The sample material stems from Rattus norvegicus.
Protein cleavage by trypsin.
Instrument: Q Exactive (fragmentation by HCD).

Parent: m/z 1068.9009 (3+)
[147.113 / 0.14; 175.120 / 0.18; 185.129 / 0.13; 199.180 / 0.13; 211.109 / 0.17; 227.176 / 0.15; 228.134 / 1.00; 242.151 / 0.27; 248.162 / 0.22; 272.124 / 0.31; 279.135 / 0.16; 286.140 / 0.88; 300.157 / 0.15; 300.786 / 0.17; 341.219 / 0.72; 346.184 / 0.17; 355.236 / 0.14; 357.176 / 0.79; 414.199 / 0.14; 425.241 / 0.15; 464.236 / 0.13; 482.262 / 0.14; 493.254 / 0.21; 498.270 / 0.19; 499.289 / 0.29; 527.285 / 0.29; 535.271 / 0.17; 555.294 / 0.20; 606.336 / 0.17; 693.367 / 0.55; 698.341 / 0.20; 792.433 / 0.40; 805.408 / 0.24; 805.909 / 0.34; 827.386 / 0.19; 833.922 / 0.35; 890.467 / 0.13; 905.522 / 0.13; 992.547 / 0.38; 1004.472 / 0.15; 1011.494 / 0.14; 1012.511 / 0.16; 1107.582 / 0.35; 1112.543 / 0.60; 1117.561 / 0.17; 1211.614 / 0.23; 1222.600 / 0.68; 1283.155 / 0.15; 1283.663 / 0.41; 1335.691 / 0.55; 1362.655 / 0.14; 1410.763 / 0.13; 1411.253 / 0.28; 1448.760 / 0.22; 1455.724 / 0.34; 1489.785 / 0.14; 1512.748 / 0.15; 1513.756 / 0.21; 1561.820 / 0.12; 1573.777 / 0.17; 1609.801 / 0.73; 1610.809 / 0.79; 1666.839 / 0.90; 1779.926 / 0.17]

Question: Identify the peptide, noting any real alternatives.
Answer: VQLLADPTGAFGKETDLLLDDSLVSLFGNR, high

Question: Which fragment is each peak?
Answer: 175.120 y(1) | 346.184 y(3) | 493.254 y(4) | 606.336 y(5) | 693.367 y(6) | 792.433 y(7) | 905.522 y(8) | 992.547 y(9) | 1107.582 y(10) | 1222.600 y(11) | 1335.691 y(12) | 1448.760 y(13) | 1283.155 y(24)(2+) | 228.134 b(2) | 341.219 b(3) | 211.109 b(2)-17 | 300.157 internal LAD | 355.236 internal QLL | 1283.663 y(24)(2+) 13C

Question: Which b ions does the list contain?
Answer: b2 and b3.

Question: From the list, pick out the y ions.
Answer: y1, y3, y4, y5, y6, y7, y8, y9, y10, y11, y12, y13 and y24.